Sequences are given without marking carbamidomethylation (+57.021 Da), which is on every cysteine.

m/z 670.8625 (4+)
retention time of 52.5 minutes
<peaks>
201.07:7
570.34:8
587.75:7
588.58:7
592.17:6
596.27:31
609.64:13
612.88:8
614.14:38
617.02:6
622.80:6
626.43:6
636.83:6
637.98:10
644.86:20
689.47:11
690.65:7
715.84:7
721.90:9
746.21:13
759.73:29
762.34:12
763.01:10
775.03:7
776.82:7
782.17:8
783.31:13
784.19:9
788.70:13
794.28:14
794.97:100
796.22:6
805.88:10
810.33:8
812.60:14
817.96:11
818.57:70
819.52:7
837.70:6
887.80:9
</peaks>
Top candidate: DIAPTSKGHALVIPKEHAAKMHELS (prob. 90%)
Mods: none
Calculated mass: 2679.4167 Da
Matched intensity: 27%
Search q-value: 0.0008
Protein: Adenosine 5'-monophosphoramidase hnt1 (hnt1, O94586)
Protein positions: 29-53
Peak labels:
ion	m/z
y12^2+	689.47
y13^2+ +I	746.21
y16^2+ +ALV	887.80
y16^3+	592.17
y17^3+ +H	637.98
y21^3+	762.34
y23^3+ +AP	818.57
b12^2+	596.27

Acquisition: The sample material stems from Schizosaccharomyces pombe OY26. Proteins were subjected to digestion with Asp-N. Fragmentation was carried out by CID, with LTQ Orbitrap Elite as the instrument. Fragments were measured at unit resolution, so match them within 0.5 m/z.